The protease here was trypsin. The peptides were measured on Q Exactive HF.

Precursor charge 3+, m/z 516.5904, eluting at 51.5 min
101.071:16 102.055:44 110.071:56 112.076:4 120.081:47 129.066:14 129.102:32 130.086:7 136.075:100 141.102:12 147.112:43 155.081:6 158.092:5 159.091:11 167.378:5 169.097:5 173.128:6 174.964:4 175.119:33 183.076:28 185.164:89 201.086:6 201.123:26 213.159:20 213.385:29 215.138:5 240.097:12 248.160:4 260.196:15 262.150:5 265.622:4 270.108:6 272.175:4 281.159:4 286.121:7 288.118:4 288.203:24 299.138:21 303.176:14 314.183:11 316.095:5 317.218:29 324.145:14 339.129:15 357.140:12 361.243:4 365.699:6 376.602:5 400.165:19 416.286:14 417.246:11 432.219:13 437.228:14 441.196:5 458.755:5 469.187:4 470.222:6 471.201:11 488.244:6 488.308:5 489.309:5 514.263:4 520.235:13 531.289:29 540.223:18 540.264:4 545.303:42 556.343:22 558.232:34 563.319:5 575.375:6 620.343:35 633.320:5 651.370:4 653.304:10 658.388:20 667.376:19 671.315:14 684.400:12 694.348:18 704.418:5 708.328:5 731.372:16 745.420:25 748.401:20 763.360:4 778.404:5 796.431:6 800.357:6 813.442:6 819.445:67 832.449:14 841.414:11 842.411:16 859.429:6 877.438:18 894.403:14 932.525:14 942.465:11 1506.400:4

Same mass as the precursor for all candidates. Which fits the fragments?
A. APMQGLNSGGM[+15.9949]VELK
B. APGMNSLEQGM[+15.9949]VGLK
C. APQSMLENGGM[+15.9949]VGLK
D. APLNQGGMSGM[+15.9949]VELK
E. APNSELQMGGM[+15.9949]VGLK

APGMNSLEQGM[+15.9949]VGLK, labeled B. The b and y ion matches total 4 for A, 13 for B, 7 for C, 4 for D and 8 for E.

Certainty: 0.99
Annotation:
101.071	imm. Q
102.055	imm. E
129.102	y1-H2O
130.086	y1-NH3
141.102	a2
147.112	y1
169.097	b2
260.196	y2
286.121	internal PGM
317.218	y3
400.165	internal PGMN
416.286	y4
471.201	b5
540.223	b6-H2O
556.343	y6-CH4SO
558.232	b6
563.319	y5
620.343	y6
653.304	b7-H2O
671.315	b7
684.400	y7-CH4SO
731.372	y7-NH3
748.401	y7
800.357	b8
813.442	y8-CH4SO
859.429	y8-H2O
877.438	y8